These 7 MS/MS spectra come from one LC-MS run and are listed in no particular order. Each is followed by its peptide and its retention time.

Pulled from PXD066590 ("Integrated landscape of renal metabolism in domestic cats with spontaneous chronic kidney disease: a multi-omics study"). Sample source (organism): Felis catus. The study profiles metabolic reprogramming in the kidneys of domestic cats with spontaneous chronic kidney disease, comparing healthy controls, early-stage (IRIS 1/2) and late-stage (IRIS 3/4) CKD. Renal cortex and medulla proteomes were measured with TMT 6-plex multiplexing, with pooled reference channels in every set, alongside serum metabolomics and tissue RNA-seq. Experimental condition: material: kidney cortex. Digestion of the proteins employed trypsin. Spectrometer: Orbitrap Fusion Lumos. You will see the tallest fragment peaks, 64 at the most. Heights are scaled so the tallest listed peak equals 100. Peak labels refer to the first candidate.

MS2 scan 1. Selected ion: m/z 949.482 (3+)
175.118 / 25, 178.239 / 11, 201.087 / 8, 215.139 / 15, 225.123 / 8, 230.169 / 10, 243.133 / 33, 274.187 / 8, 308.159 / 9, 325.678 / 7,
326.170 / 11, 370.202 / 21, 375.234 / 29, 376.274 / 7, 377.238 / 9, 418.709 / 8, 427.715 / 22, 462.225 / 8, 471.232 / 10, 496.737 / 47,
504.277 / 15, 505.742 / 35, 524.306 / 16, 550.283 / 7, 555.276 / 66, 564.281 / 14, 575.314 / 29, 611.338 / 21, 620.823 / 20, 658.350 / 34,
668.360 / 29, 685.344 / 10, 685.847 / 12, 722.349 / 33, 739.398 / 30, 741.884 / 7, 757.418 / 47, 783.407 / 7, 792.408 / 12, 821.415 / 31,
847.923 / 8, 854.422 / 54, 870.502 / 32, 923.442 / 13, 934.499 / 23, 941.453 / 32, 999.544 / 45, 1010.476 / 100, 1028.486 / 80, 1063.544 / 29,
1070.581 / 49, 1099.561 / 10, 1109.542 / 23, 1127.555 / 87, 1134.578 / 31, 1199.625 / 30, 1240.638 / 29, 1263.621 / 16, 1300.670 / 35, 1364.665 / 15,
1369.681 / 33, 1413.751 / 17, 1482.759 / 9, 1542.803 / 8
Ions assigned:
m/z 175.118: y1
m/z 201.087: EA internal
m/z 215.139: LT internal
m/z 225.123: LE-H2O internal
m/z 230.169: whole tag
m/z 243.133: LE internal
m/z 274.187: y2
m/z 375.234: y3
m/z 377.238: b1
m/z 504.277: y4
m/z 524.306: b2
m/z 575.314: y5
m/z 611.338: b3
m/z 658.350: y6-CH4SO
m/z 668.360: b4
m/z 722.349: y6
m/z 739.398: b5
m/z 757.418: y7-CH4SO
m/z 821.415: y7
m/z 854.422: b6
m/z 870.502: y8-CH4SO
m/z 923.442: b7-H2O
m/z 934.499: y8
m/z 941.453: b7
m/z 999.544: y9-CH4SO
m/z 1010.476: b8-H2O
m/z 1028.486: b8
m/z 1063.544: y9
m/z 1070.581: y10-CH4SO
m/z 1099.561: a9
m/z 1109.542: b9-H2O
m/z 1127.555: b9
m/z 1134.578: y10
m/z 1199.625: y11-CH4SO
m/z 1240.638: b10
m/z 1263.621: y11
m/z 1300.670: y12-CH4SO
m/z 1364.665: y12
m/z 1369.681: b11
m/z 1413.751: y13-CH4SO
m/z 1482.759: b12
m/z 1542.803: y14-CH4SO
Top hit: (+229.16)-FFSGADSSVLELTEAELVM(+15.99)AETVR
Certainty: high
Recorded at 162.4 min

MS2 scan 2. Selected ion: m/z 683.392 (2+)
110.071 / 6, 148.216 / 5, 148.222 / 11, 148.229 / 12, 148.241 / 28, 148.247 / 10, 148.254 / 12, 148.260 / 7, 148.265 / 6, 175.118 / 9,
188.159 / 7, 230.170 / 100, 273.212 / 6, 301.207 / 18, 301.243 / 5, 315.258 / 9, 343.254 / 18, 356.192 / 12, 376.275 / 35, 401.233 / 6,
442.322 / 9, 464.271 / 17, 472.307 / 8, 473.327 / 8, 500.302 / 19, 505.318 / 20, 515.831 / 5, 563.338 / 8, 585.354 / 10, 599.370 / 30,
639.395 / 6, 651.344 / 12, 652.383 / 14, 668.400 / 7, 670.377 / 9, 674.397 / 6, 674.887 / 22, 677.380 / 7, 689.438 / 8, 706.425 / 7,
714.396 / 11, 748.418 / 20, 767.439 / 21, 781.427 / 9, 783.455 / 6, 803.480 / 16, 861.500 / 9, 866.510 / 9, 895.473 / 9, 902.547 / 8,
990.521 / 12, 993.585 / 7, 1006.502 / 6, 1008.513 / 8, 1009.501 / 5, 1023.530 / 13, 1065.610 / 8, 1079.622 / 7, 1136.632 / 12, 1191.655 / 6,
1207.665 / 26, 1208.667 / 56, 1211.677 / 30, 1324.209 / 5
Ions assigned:
m/z 230.170: whole tag
m/z 315.258: a1
m/z 343.254: b1
m/z 376.275: y1
m/z 505.318: y2
m/z 585.354: b3
m/z 652.383: y3
m/z 714.396: b4
m/z 781.427: y4
m/z 895.473: y5
m/z 1006.502: y6-NH3
m/z 1023.530: y6
Top hit: (+229.16)-IQNEFEK(+229.16)
Certainty: high
Recorded at 60.4 min

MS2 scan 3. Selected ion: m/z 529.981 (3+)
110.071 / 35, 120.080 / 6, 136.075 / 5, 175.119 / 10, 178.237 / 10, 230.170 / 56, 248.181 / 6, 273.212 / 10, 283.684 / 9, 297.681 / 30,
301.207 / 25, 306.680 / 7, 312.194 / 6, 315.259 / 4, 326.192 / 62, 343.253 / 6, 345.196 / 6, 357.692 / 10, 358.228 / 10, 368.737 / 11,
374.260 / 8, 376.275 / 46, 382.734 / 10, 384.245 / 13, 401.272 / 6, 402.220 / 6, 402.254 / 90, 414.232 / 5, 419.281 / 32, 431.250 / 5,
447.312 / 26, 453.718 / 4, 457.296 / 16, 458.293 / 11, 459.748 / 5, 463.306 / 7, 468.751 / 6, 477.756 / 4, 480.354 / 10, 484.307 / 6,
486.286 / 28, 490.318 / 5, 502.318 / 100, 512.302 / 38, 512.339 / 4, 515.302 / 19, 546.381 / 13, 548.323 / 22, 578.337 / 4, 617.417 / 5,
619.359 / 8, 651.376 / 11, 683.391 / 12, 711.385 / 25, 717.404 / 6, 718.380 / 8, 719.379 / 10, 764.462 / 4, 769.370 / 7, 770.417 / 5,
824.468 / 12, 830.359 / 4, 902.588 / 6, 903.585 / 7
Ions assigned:
m/z 110.071: imm H
m/z 136.075: imm Y
m/z 230.170: whole tag
m/z 297.681: b3++
m/z 315.259: a1
m/z 326.192: b4++
m/z 343.253: b1
m/z 376.275: y1
m/z 382.734: b5++
m/z 457.296: b2
m/z 548.323: y3
m/z 651.376: b4
m/z 711.385: y4
m/z 764.462: b5
m/z 824.468: y5
Top hit: (+229.16)-INHGILYGDK(+229.16)
Certainty: high
Recorded at 50.3 min

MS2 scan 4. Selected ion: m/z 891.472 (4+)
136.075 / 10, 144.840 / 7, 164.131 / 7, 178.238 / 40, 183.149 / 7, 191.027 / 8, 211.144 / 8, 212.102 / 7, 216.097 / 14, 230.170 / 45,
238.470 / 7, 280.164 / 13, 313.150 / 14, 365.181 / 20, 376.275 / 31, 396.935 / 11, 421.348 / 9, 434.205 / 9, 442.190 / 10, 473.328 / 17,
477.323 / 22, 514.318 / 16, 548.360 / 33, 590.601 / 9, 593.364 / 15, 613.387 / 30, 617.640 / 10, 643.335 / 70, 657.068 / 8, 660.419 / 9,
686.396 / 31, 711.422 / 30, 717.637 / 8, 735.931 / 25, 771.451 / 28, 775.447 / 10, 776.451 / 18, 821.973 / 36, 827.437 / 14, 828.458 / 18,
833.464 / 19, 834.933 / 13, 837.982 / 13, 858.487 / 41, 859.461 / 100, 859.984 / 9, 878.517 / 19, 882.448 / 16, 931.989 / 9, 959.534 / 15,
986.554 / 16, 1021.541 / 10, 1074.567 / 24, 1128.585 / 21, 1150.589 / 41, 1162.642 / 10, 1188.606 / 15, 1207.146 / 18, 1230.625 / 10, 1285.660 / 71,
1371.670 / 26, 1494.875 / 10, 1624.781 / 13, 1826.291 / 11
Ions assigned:
m/z 136.075: imm Y
m/z 230.170: whole tag
m/z 313.150: PSQ internal
m/z 376.275: y1
m/z 434.205: NVYG internal
m/z 442.190: EPSQ internal
m/z 473.328: y2
m/z 514.318: b3
m/z 593.364: y6++
m/z 613.387: b4
m/z 686.396: y8++
m/z 735.931: y9++
m/z 771.451: y10++
m/z 776.451: b5
m/z 821.973: y11++
m/z 828.458: y5
m/z 833.464: b6
m/z 878.517: y12++
m/z 986.554: y14++
m/z 1021.541: b8
m/z 1150.589: b9
m/z 1207.146: y18++
m/z 1230.625: b10-NH3
Top hit: (+229.16)-AVNVYGTSEPSQESELTAVGEK(+229.16)PEEPK(+229.16)
Certainty: high
Recorded at 104.5 min

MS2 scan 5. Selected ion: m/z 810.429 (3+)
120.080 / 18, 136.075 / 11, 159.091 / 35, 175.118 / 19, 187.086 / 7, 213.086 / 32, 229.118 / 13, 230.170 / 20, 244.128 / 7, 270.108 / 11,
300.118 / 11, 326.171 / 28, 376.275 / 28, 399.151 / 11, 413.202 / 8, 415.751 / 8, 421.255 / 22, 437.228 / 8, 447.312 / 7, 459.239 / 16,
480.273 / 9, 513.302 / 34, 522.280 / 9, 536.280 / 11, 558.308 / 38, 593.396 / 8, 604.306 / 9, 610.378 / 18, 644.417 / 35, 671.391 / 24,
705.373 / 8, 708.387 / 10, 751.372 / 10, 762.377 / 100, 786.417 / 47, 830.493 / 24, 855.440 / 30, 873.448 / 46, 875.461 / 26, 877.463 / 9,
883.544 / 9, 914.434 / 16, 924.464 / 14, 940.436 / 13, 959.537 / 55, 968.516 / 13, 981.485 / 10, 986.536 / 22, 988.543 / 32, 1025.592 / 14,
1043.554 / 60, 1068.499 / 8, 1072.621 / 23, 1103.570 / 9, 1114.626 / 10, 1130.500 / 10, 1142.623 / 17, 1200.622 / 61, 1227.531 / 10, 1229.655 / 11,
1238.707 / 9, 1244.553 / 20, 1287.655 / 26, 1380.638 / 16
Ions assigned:
m/z 120.080: imm F
m/z 175.118: y1
m/z 213.086: PD internal
m/z 229.118: LD internal
m/z 230.170: whole tag
m/z 244.128: GVS internal
m/z 300.118: SPD internal
m/z 326.171: PDL internal
m/z 413.202: SPDL internal
m/z 421.255: y3
m/z 459.239: b2
m/z 536.280: y4
m/z 558.308: b3
m/z 671.391: b4
m/z 762.377: y6
m/z 786.417: b5
m/z 855.440: b6-H2O
m/z 873.448: b6
m/z 875.461: y7
m/z 968.516: b7-H2O
m/z 986.536: b7
m/z 988.543: y8
m/z 1043.554: b8
m/z 1103.570: y9
m/z 1114.626: a9
m/z 1142.623: b9
m/z 1200.622: y10
m/z 1229.655: b10
m/z 1287.655: y11
Top hit: (+229.16)-NDVLDSLGVSPDLLPEDFVR
Certainty: high
Recorded at 159.3 min

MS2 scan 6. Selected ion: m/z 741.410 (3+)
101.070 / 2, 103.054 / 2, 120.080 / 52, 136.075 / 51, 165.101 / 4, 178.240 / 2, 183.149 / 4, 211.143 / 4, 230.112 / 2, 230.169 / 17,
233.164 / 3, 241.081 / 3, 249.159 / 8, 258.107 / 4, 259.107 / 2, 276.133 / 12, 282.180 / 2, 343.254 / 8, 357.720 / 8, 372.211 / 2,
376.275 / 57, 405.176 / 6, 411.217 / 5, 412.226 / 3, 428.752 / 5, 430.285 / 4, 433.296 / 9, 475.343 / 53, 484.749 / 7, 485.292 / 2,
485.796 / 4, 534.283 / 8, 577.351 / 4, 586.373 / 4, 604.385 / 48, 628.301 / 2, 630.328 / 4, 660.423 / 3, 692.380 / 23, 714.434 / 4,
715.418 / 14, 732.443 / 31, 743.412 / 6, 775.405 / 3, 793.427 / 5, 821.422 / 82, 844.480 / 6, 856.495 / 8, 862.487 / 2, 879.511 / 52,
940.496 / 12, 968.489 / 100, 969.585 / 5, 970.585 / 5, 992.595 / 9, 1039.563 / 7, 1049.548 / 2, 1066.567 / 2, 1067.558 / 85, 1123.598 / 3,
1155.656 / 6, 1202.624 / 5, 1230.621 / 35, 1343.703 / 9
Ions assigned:
m/z 101.070: imm Q
m/z 120.080: imm F
m/z 136.075: imm Y
m/z 230.112: QE-CO internal
m/z 230.169: whole tag
m/z 258.107: QE internal
m/z 276.133: FQ internal
m/z 343.254: b1
m/z 357.720: y4-H2O++
m/z 376.275: y1
m/z 405.176: FQE internal
m/z 430.285: b2
m/z 475.343: y2
m/z 577.351: b3
m/z 586.373: y3-H2O
m/z 604.385: y3
m/z 692.380: b4
m/z 714.434: y4-H2O
m/z 715.418: y4-NH3
m/z 732.443: y4
m/z 793.427: a5
m/z 821.422: b5
m/z 862.487: y5-NH3
m/z 879.511: y5
m/z 940.496: a6
m/z 968.489: b6
m/z 992.595: y6
m/z 1039.563: a7
m/z 1049.548: b7-H2O
m/z 1067.558: b7
m/z 1155.656: y7
m/z 1202.624: a8
m/z 1230.621: b8
m/z 1343.703: b9
Top hit: (+229.16)-ISFDEFVYIFQEVK(+229.16)
Certainty: high
Recorded at 166.4 min

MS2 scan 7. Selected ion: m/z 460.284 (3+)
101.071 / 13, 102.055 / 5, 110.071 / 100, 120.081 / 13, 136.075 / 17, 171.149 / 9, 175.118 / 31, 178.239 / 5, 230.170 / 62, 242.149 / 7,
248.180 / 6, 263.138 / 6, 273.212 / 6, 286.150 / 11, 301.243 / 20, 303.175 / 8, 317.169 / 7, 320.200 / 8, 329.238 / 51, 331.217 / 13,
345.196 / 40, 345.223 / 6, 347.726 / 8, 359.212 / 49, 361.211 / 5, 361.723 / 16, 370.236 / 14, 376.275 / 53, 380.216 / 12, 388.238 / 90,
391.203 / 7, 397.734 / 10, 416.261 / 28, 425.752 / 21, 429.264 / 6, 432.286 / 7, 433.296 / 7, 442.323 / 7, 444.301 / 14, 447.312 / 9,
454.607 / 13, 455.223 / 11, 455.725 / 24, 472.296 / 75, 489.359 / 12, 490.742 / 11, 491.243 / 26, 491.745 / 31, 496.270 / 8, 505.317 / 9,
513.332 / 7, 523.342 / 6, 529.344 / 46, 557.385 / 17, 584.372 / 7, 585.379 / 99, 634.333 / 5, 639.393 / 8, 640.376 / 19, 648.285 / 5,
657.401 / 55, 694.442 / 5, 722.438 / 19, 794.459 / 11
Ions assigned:
m/z 101.071: imm Q
m/z 102.055: imm E
m/z 110.071: imm H
m/z 175.118: y1
m/z 230.170: whole tag
m/z 242.149: QI internal
m/z 286.150: y2-NH3
m/z 303.175: y2
m/z 331.217: a1
m/z 359.212: b1
m/z 361.723: b4++
m/z 397.734: y6++
m/z 416.261: y3
m/z 425.752: b5++
m/z 444.301: a2
m/z 454.607: prec-NH3+++
m/z 472.296: b2
m/z 529.344: y4
m/z 557.385: a3
m/z 585.379: b3
m/z 640.376: y5-NH3
m/z 657.401: y5
m/z 694.442: a4
m/z 722.438: b4
m/z 794.459: y6
Top hit: (+229.16)-ELLHQIIQR
Certainty: high
Recorded at 62.9 min